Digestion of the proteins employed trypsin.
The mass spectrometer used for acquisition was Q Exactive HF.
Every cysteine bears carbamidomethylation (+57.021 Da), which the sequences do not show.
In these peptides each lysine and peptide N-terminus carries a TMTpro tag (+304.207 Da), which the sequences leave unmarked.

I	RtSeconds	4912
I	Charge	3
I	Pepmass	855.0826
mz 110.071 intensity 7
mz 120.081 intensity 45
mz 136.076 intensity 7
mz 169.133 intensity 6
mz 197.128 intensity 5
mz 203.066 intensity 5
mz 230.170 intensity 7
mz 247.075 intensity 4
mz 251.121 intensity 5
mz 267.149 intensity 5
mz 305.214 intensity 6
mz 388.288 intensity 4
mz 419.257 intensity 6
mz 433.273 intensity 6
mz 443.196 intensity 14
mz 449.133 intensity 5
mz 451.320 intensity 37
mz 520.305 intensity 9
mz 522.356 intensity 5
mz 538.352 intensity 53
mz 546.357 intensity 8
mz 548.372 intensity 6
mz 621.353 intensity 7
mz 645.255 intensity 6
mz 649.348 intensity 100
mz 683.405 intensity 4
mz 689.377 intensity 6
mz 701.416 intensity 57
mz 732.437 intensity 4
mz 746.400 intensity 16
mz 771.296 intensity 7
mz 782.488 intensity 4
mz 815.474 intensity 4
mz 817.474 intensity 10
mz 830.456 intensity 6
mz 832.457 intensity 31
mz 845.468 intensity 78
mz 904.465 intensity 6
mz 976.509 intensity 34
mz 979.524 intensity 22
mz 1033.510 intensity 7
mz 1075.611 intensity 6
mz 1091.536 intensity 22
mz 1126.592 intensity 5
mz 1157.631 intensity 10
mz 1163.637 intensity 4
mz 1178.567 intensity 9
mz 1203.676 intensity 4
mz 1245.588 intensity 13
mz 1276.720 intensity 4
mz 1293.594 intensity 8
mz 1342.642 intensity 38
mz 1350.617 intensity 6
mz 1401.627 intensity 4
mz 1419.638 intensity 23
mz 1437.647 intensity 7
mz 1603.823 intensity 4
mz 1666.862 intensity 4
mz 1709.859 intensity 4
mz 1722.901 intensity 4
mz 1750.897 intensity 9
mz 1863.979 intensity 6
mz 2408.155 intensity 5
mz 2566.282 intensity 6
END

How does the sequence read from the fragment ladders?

Given a precursor m/z of 855.0826 and a charge of 3+, the neutral mass equals 2562.226 Da.

Starting from water plus a proton (19.018), the y series reads from the C-terminus:
y1 451.320: +432.302 = K(+304.21)
y2 538.352: +87.032 = S
y3 701.416: +163.064 = Y
y4 832.457: +131.041 = M
y5 979.524: +147.067 = F
y6 1126.592: +147.068 = F
The whole peptide (MH+) lies 1436.64 above the last y ion, matching a gap that this step does not resolve

b series, reading in from the N-terminus, initial value a proton (1.007):
b1 419.257: +418.250 = N with the terminal +304.21
b2 520.305: +101.048 = T
b3 649.348: +129.043 = E
b4 746.400: +97.052 = P
b5 845.468: +99.068 = V
b6 976.509: +131.041 = M
b7 1091.536: +115.027 = D
b8 1178.567: +87.031 = S
b9 1293.594: +115.027 = D
b10 1350.617: +57.023 = G
b11 1437.647: +87.030 = S

matched_peptide = NTEPVMDSDGSFFMYSK; calculated_mass = 2562.227 Da.

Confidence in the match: confident, 99%
Identified fragments:
Imm-F 120.081
Imm-Y 136.076
internal PV-CO 169.133
internal PV 197.128
internal DS 203.066
internal MD 247.075
tag ion 305.214
b1+ 419.257
internal PVMD 443.196
internal MDSD 449.133
y1+ 451.320
b2+ 520.305
y2+ 538.352
a3+ 621.353
internal PVMDSD 645.255
b3+ 649.348
y3-H2O+ 683.405
y3+ 701.416
b4+ 746.400
a5+ 817.474
y4+ 832.457
b5+ 845.468
b6+ 976.509
y5+ 979.524
b7+ 1091.536
y6+ 1126.592
b8+ 1178.567
b9+ 1293.594
b10+ 1350.617
b11-H2O+ 1419.638
b11+ 1437.647